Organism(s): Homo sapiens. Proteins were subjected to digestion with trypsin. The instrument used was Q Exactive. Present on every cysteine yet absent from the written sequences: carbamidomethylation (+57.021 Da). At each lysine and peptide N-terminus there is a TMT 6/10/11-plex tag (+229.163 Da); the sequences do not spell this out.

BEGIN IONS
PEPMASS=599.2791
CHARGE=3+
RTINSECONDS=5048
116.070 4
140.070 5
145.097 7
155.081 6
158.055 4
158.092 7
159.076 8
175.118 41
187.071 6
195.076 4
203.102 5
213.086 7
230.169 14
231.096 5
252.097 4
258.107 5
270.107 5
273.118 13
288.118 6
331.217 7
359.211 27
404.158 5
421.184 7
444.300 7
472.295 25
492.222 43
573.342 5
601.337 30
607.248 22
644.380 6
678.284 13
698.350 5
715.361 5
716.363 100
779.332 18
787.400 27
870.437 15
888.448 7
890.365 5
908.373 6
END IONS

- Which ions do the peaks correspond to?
  y1: 175.12
y3: 421.18
y4: 492.22
y5: 607.25
y6: 678.28
y7: 779.33
y8: 908.37
b1: 359.21
b2: 472.30
b3: 601.34
b4: 716.36
b5: 787.40
b6: 888.45
y1-NH3: 158.09
y2-NH3: 273.12
y3-NH3: 404.16
y8-H2O: 890.37
b4-H2O: 698.35
b6-H2O: 870.44
a1: 331.22
a2: 444.30
a3: 573.34
int. DA-CO: 159.08
int. DA: 187.07
int. TE-CO: 203.10
int. TE-H2O: 213.09
int. TE: 231.10
int. ADA: 258.11
int. DAT-H2O: 270.11
int. DAT: 288.12
whole tag: 230.17

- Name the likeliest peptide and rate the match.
  ELEDATETADAMN(+0.98)R
Confidence: confident
Other possibilities: none

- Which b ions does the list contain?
  b1, b2, b3, b4, b5 and b6.